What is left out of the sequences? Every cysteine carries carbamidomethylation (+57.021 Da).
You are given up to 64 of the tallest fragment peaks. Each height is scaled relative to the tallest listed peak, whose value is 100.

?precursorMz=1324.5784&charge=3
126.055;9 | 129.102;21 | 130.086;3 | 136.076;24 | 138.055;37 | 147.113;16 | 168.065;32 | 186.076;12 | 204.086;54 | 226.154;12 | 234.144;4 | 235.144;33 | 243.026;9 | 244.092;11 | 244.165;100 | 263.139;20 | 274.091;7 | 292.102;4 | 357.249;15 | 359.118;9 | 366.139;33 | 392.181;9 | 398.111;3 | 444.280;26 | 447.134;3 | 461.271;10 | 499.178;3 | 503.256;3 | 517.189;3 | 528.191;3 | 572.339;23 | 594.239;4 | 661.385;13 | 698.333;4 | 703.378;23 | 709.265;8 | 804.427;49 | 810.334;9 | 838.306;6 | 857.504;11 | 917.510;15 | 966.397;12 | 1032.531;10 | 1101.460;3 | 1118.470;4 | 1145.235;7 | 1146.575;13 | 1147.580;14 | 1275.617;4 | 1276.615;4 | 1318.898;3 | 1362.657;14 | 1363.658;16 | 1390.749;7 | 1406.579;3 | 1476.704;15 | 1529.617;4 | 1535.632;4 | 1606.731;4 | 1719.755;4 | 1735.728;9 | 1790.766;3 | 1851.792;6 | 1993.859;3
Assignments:
y1+ +K 147.11
y2+ +P 244.17
y3+ +L 357.25
y4+ +S 444.28
y5+ +Q 572.34
y6+ +M 703.38
y7+ +T 804.43
y8+ +I 917.51
y9+ +D 1032.53
y10+ +N 1146.58
y11+ +E 1275.62
y12+ +S 1362.66
y13+ +N 1476.70
y15+ +NE 1719.76
y20++ 1118.47
b2+ +YV 263.14
b3+ +E 392.18
b5+ +SD 594.24
b6+ +D 709.27
b7+ +E 838.31
b8+ +K 966.40
b12+ 1406.58
b13+ +E 1535.63
b15+ +TV 1735.73
y1-H2O+ 129.10
y1-NH3+ 130.09
y2-H2O+ 226.15
b14-NH3++ 810.33
a2+ 235.14
internal NE 244.09
internal NED 359.12
internal ESDD 447.13
Imm-Y 136.08
y10+ iso1 1147.58
y11+ iso1 1276.62
y12+ iso1 1363.66
Best candidate: YVESDDEKPLDDETVNEDASNENSENDITMQSLPK at M+1
Estimated probability: 0.80
Close rivals: other 0.20
Measured neutral mass: 3970.713 Da (M+1 peak)

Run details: The sample derives from Homo sapiens. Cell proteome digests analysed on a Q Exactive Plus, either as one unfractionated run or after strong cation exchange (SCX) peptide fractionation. Conditions of this sample: method: strong cation exchange fractionation; extract: strong cation exchange peptide fraction; fraction: SCX fraction 2. Proteins were digested with trypsin. How were the ions fragmented? By HCD.